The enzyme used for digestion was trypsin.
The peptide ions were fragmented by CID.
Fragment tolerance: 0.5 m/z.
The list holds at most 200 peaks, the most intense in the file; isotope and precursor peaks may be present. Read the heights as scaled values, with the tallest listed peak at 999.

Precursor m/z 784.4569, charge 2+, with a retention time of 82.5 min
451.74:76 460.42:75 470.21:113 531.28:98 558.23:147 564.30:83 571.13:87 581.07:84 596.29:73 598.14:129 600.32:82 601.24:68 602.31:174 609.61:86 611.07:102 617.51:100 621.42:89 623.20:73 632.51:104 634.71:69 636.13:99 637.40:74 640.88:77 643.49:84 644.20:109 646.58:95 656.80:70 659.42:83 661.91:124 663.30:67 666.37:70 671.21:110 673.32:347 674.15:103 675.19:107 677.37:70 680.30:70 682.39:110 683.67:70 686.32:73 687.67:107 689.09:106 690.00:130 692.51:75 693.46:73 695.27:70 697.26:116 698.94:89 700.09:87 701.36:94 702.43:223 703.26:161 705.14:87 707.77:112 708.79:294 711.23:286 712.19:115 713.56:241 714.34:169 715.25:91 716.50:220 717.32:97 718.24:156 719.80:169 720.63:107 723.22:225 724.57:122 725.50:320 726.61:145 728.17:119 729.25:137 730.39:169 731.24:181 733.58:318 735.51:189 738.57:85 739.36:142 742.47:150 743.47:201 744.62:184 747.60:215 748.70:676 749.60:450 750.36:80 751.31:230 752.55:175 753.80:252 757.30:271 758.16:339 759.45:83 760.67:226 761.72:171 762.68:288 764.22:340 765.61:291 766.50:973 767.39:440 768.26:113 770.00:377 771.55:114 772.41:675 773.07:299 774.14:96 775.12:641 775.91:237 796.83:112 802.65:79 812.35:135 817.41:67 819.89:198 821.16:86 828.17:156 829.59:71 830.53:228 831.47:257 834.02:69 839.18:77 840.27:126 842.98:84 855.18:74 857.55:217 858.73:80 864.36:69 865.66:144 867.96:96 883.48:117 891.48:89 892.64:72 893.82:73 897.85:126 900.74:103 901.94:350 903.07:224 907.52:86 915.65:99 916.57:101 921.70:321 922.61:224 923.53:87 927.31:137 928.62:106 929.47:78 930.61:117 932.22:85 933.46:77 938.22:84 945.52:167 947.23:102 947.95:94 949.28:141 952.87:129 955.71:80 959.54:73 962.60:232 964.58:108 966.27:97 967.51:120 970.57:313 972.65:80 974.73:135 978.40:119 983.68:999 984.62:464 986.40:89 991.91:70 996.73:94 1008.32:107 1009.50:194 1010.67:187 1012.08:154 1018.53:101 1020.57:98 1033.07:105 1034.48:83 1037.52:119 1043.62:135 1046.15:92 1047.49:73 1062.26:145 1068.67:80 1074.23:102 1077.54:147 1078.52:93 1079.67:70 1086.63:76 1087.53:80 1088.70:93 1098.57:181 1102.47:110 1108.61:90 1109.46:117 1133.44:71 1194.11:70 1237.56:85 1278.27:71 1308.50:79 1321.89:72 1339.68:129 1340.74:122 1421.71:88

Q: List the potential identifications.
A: LNELQLALAAALAEK - 99%

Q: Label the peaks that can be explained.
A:
  460.42 y4
  470.21 b4
  531.28 y5
  598.14 b5
  602.31 y6
  673.32 y7
  674.15 y7 iso1
  711.23 b6
  712.19 b6 iso1
  775.12 precursor-H2O^2
  857.55 y9
  858.73 y9 iso1
  970.57 y10
  1037.52 b10
  1098.57 y11
  1108.61 b11
  1421.71 b14

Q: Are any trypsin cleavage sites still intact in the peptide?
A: None present.

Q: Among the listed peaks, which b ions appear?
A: b4, b5, b6, b10, b11 and b14.

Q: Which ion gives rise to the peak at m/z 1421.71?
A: The ion b14 accounts for m/z 1421.71: the first 14 residues (LNELQLALAAALAE), charge 1+.

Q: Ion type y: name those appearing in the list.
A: y4, y5, y6, y7, y9, y10 and y11.